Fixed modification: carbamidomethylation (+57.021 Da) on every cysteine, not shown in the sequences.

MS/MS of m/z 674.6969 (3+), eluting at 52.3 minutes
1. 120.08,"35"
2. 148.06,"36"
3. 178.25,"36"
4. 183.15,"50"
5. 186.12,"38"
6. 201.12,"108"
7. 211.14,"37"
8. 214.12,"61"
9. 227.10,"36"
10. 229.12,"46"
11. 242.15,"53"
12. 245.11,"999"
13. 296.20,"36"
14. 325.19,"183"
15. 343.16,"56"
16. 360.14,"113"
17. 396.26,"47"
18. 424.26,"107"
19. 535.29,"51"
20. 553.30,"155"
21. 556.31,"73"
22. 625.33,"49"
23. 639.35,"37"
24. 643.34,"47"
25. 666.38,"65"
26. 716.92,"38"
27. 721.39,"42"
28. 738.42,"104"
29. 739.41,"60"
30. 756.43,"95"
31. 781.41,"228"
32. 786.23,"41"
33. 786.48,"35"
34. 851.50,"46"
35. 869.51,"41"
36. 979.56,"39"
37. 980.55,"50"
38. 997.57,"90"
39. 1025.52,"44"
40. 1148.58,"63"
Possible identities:
* VTINQSLLQPLNVEIDPE (0.99)
Formula: C89H148N22O31; Precursor error: +0.4 ppm; Cleavages seen: 9 of 17; Taxon: Homo sapiens
Fragment ions: y1+ at 148.06 | int(PL-CO) at 183.15 | int(NV-CO) at 186.12 | b2+ at 201.12 | int(PL) at 211.14 | int(NV) at 214.12 | y2-H2O+ at 227.10 | int(VE) at 229.12 | int(LQ) at 242.15 | y2+ at 245.11 | b3-H2O+ at 296.20 | int(PLN) at 325.19 | int(NVE) at 343.16 | y3+ at 360.14 | int(PLNV) at 424.26 | int(PLNVE) at 553.30 | b5+ at 556.31 | b6-H2O+ at 625.33 | b6+ at 643.34 | int(PLNVEI) at 666.38 | b7-H2O+ at 738.42 | b7+ at 756.43 | b8-H2O+ at 851.50 | b8+ at 869.51 | b9-H2O+ at 979.56 | b9+ at 997.57 | y9+ at 1025.52

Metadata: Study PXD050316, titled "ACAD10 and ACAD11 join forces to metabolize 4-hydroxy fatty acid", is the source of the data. Organism: Homo sapiens. Recorded for this sample: material: cell lysate affinity pull-down; extract: anti-HA pull-down. The proteins underwent Glu-C digestion. Instrument and fragmentation method: Orbitrap Fusion Lumos, HCD.